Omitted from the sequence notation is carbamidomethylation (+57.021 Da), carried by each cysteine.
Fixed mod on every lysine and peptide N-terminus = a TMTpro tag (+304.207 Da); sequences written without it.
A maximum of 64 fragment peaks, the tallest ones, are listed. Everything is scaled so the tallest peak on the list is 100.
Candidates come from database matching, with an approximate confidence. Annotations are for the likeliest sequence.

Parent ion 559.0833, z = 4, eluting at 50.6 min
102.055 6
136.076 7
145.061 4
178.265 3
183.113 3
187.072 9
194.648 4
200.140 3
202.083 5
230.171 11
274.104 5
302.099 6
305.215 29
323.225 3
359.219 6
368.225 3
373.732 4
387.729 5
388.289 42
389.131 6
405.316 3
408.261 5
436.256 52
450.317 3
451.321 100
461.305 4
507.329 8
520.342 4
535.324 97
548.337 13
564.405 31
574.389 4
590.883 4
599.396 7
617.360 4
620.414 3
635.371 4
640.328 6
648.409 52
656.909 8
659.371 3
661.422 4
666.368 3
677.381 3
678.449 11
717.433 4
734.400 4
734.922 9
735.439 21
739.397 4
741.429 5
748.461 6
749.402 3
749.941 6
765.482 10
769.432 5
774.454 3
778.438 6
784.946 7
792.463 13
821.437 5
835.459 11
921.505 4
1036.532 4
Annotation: {"451.321": "y1", "535.324": "b2", "648.409": "b3", "436.256": "b1", "564.405": "y2", "305.215": "intact tag", "735.439": "b4", "792.463": "b5", "548.337": "int. DK", "678.449": "y3", "835.459": "b10++", "765.482": "y4", "734.922": "b8++", "187.072": "int. GE", "507.329": "a2", "656.909": "y6++", "784.946": "y9-NH3++", "599.396": "y5++", "748.461": "y4-NH3", "389.131": "int. SGED", "749.941": "y8++", "302.099": "int. GED", "102.055": "imm(E)", "778.438": "b9++", "408.261": "a1", "741.429": "y8-NH3++", "202.083": "int. SN", "274.104": "int. SGE", "769.432": "b9-H2O++", "1036.532": "b7", "661.422": "y3-NH3", "921.505": "b6", "520.342": "int. KS", "635.371": "int. DKS", "734.400": "int. GEDK", "617.360": "int. DKS-H2O", "145.061": "int. SG", "717.433": "b4-H2O", "590.883": "y5-NH3++", "774.454": "b5-H2O", "620.414": "a3", "659.371": "int. EDK-H2O", "677.381": "int. EDK"}
Likeliest peptide: MVLSGEDKSNIK (confidence 99%)
Mods: only the fixed ones | Chemical formula: C79[13C]21H172N18[15N]6O29S | Precursor error: +3.2 ppm | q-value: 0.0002 | Residues the ladder does not order: none

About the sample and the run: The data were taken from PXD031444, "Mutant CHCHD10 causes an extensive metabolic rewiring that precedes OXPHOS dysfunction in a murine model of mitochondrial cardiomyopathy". The biological source of the sample is Mus musculus. Protease for the digest: trypsin. MS/MS on Orbitrap Fusion Lumos, fragmentation by HCD.